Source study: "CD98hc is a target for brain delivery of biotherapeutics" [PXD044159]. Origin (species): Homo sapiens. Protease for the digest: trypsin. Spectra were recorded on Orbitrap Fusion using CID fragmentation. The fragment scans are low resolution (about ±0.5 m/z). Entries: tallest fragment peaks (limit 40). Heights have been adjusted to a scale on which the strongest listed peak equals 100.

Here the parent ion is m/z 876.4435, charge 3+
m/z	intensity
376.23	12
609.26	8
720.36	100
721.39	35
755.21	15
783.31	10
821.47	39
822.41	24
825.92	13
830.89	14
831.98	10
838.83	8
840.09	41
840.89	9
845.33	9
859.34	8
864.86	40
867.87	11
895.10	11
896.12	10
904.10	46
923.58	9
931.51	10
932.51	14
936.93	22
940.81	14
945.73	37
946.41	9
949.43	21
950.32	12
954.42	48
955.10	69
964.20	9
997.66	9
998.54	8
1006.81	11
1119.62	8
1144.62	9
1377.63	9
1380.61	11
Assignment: SNELGDVGVHC[Carbamidomethyl]VLQGLQTPSC[Carbamidomethyl]K[TMT6plex]
Chance of being right: 0.90
PTMs: carbamidomethylation on C11, carbamidomethylation on C21 and a TMT 6/10/11-plex tag on K22; Chemical formula: C107[13C]4H184N31[15N]O37S2; Calculated mass: 2626.3046 Da; Matched intensity: 61%; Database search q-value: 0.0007; Protein: Ribonuclease inhibitor (RNH1, P13489); Protein positions: 65-86; Neutral mass: 2626.309 Da; Order taken from the database: S1-D6, V7-L13, P19-C21
Ions assigned:
y1: 376.23
y4: 720.36
y4 iso1: 721.39
b8-NH3 or b14++: 755.21
b15++: 783.31
y5: 821.47
y5 iso1: 822.41
b16-H2O++: 830.89
b16++: 840.09
b17-H2O++: 895.10
b17++: 904.10
y6-H2O: 931.51
y6-NH3: 932.51
y6: 949.43
y6 iso1: 950.32
b18++: 954.42
y16-H2O++: 997.66
y16++: 1006.81
y8: 1119.62
b13: 1380.61